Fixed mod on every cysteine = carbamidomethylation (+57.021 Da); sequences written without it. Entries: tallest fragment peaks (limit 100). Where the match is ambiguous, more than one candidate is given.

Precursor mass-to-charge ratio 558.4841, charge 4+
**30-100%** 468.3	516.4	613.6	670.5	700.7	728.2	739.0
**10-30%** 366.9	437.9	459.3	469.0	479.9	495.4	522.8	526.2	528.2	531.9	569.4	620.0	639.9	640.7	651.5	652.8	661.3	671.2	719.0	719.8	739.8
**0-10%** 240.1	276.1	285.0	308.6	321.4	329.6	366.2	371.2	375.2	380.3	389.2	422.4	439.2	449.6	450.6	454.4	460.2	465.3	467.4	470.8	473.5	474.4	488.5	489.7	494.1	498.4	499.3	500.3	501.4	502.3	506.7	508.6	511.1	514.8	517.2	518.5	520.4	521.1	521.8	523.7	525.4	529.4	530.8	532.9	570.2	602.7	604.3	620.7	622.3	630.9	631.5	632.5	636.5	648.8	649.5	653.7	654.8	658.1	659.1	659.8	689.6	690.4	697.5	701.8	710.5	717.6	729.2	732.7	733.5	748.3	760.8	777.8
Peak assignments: b6 2+ (389.2), y7 2+ (468.3), y9 2+ (569.4), y10 2+ (620.0), b11-H2O 2+ (639.9), b11 2+ (648.8), b5-NH3 or y11-H2O 2+ (661.3), y11 2+ (670.5), y12 2+ (728.2)
Proposed sequence: QKTCCVDTTSDFHTCQDK [99%]
Elemental formula: C88H139N27O35S3
Monoisotopic mass: 2229.9089 Da
Mass error: -0.7 ppm
Matched intensity: 23%
Bond coverage: 5 of 17
Measured neutral mass: 2229.907 Da
Stretches of unproven order: Q1-V6, S10-D11, F12-K18

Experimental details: The sample was prepared from Gallus gallus. The protease used was trypsin. Measurements were performed with LTQ Orbitrap Velos as the instrument. Fragment masses are of low resolution, good to about 0.5 m/z.